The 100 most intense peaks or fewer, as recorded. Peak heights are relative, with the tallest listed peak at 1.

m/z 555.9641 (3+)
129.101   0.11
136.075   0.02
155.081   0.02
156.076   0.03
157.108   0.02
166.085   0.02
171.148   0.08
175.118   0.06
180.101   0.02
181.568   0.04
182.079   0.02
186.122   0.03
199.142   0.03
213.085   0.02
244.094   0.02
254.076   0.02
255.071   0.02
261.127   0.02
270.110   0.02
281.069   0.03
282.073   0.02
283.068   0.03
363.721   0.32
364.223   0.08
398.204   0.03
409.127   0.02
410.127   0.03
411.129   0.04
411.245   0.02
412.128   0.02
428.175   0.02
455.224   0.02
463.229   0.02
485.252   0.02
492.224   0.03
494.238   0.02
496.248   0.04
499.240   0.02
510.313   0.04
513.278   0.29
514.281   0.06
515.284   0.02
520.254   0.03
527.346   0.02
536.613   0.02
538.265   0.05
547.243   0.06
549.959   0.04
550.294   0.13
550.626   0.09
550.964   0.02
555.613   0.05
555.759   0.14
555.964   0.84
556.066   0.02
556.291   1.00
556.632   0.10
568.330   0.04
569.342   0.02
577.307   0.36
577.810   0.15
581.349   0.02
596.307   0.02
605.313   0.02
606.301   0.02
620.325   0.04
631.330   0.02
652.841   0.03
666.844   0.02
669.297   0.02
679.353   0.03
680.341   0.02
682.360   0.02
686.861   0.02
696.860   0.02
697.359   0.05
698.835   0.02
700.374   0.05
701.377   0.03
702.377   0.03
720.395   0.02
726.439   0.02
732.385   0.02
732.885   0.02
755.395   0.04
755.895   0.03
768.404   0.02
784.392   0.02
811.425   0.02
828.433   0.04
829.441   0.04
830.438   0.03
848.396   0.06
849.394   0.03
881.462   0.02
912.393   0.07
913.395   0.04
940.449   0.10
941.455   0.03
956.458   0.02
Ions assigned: 175.118 y1, 527.346 y4, 726.439 y7, 363.721 y7++, 577.307 y12++, 755.395 y16++, 513.278 b5, 697.359 b7, 768.404 b8, 940.449 b10, 499.240 b11++, 696.860 b15++, 157.108 y1-H2O, 510.313 y4-NH3, 581.349 y5-NH3, 881.462 y9-NH3, 496.248 b5-NH3, 679.353 b7-H2O, 680.341 b7-NH3, 549.959 precursor-H2O+++, 550.294 precursor-NH3+++, 555.964 precursor+++, 244.094 int(AGD), 270.110 int(GDP), 428.175 int(PSAGD), 364.223 y7++ M+1, 514.281 b5 M+1, 515.284 b5 M+2, 550.626 precursor-NH3+++ M+1, 550.964 precursor-NH3+++ M+2, 577.810 y12++ M+1, 755.895 y16++ M+1, 941.455 b10 M+1
Peptide matches:
  RLAGDPSAGDGAAPRVR, 0.99
Mods: none
Calculated mass: 1664.8707 Da
Explained intensity: 50%
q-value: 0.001
From protein: Chronophin (PDXP, Q96GD0)
Residues: 128-144

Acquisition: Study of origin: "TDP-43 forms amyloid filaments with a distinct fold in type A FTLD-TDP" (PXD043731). The sample is from Homo sapiens. The proteins had been digested by chymotrypsin. Mass spectrometer: Orbitrap Eclipse. Fragmentation method: HCD.